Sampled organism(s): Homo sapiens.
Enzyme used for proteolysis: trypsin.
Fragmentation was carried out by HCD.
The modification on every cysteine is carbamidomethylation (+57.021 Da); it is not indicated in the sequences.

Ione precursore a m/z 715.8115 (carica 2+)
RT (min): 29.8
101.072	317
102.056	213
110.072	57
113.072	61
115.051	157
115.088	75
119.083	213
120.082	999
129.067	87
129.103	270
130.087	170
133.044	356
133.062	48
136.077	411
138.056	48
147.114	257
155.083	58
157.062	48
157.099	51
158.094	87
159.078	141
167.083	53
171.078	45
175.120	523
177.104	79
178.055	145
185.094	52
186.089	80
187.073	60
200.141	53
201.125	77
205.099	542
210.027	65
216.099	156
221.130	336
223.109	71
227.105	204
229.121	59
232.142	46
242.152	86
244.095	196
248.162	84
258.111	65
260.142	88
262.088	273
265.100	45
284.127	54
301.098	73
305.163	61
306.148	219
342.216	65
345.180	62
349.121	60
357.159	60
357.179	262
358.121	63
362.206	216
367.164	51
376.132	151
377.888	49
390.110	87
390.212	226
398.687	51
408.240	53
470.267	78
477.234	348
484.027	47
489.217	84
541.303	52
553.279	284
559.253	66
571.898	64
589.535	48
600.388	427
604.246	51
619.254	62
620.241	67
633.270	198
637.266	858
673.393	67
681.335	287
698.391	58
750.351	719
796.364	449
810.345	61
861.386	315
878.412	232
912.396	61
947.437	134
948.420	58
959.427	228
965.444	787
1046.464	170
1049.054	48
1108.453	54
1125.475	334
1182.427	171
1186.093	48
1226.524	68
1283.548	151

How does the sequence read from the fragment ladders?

A precursor at m/z 715.8115 with charge 2+ means a neutral mass of 1429.608 Da.

y-ion series, C-terminus onward, starting at 19.018 (water plus a proton):
y1 147.114: +128.096 = K
y2 248.162: +101.048 = T
y3 362.206: +114.044 = N
y4 477.234: +115.028 = tentatively D
y5 637.266: +160.032 = C(+57.02)
y6 750.351: +113.085 = L/I
y7 878.412: +128.061 = Q
y8 965.444: +87.032 = S
y9 1125.475: +160.031 = C(+57.02)
y10 1226.524: +101.049 = T
y11 1283.548: +57.024 = G
What is left from the last y ion to MH+: 147.07 = F

b-ion ladder, read starting at the N-terminus, from a single proton (1.007):
b2 205.099: +204.092 = a gap, perhaps F + G
b3 306.148: +101.049 = T

These steps get as far as FGTCSQLC<gap 115.028>NTK, leaving the gaps open. Each L may be isoleucine.

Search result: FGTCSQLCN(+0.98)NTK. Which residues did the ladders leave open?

115.028 = N(+0.98) (calculated 115.027)
The whole peptide comes to 1429.597 Da, against 1429.608 measured.

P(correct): 98%
Peak identities: y(1) at 147.114, y(2) at 248.162, y(3) at 362.206, y(4) at 477.234, y(5) at 637.266, y(6) at 750.351, y(7) at 878.412, y(8) at 965.444, y(9) at 1125.475, y(10) at 1226.524, y(11) at 1283.548, b(2) at 205.099, b(3) at 306.148, y(1)-18 at 129.103, y(1)-17 at 130.087, y(3)-17 at 345.180, y(5)-18 at 619.254, y(5)-17 at 620.241, y(6)-17^2 at 367.164, y(7)-17 at 861.386, y(8)-18 at 947.437, y(8)-17 at 948.420, y(9)-17 at 1108.453, y(11)-18^2 at 633.270, a(2) at 177.104, internal GT at 159.078, internal SQ at 216.099, internal QL at 242.152, internal TC at 262.088, internal TCS at 349.121, internal CSQ-18 at 358.121, internal CSQ at 376.132, internal CN(+0.98)N at 390.110, internal CSQL at 489.217, imm Q at 101.072, imm F at 120.082, imm C(cam) at 133.044